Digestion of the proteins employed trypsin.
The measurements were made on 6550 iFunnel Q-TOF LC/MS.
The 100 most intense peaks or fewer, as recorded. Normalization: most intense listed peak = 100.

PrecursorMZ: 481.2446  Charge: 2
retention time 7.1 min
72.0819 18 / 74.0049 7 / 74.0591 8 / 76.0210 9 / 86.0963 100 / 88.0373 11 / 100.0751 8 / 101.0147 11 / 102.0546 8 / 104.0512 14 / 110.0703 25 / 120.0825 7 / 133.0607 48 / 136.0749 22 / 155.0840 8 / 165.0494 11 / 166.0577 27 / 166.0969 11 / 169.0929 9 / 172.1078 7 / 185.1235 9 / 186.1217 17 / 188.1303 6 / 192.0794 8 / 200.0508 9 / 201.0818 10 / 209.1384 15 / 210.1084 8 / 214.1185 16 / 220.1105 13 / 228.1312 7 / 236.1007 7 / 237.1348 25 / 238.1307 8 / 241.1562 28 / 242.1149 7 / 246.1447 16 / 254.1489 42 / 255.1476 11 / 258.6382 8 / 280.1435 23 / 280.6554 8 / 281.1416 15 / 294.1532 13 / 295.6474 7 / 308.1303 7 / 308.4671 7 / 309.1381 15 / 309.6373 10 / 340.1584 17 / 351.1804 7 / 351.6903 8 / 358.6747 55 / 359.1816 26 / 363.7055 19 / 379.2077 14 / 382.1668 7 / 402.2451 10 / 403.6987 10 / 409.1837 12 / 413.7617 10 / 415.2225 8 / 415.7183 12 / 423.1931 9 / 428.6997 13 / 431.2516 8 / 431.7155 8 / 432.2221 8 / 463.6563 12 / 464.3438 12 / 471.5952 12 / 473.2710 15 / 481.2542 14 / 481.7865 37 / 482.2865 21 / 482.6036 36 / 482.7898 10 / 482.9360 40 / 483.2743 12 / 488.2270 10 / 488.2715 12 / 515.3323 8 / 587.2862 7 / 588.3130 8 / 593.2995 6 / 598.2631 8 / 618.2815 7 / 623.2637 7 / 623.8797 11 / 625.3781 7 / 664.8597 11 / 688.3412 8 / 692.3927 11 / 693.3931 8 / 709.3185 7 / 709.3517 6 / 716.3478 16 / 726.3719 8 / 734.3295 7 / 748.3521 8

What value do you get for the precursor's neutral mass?
In daltons, 960.475, from (m/z − 1.00728) × 2.

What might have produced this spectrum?
VHHVNENI
Estimated confidence: 90%
Other possibilities: -

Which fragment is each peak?
- immonium V, 72.08
- immonium L/I, 86.10
- immonium E, 102.05
- immonium H, 110.07
- a2, 209.14
- b4-H2O(2+), 228.13
- b2, 237.13
- y2, 246.14
- b5(2+), 294.15
- internal HVN, 351.18
- b6(2+), 358.67
- y7-NH3(2+), 423.19
- y7(2+), 431.72
- b4, 473.27
- b6, 716.35